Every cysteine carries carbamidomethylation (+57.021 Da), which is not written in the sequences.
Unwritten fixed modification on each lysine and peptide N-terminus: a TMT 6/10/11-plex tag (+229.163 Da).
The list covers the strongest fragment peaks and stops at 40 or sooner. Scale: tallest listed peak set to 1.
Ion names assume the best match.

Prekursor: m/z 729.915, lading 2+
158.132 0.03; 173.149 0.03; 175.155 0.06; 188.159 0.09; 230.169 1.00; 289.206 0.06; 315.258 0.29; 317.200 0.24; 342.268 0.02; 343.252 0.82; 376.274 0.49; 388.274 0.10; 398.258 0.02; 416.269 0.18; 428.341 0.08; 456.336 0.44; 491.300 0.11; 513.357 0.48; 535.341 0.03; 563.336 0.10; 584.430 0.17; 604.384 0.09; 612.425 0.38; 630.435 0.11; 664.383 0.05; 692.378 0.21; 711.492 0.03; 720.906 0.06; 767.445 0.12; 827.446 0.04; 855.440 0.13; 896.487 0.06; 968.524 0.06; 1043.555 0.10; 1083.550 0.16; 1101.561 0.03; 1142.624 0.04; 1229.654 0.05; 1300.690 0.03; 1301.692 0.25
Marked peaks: 376.27 is y1 +K, 491.30 is y2 +D, 604.38 is y3 +L, 767.45 is y4 +Y, 896.49 is y5 +E, 1043.56 is y6 +F, 1142.62 is y7 +V, 317.20 is b1 +S, 416.27 is b2 +V, 563.34 is b3 +F, 692.38 is b4 +E, 855.44 is b5 +Y, 968.52 is b6 +L, 1083.55 is b7 +D, 398.26 is b2-H2O, 289.21 is a1, 388.27 is a2, 535.34 is a3, 664.38 is a4, 827.45 is a5, 720.91 is parent-H2O^2, 230.17 is intact tag
Potential peptides:
#1 SVFEYLDK (almost certain)
Molecular formula: C63[13C]8H109N11[15N]2O19 | Bonds covered: 7 of 7 | From protein: Uncharacterized protein (NEMVEDRAFT_v1g240030, A7RQV5) | Position in protein: 417-424 | Neutral mass: 1457.815 Da | Order not fixed by the main ion series: none

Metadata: Sample from Nematostella vectensis. Enzymatic digestion was performed using trypsin. Data acquired on Q Exactive.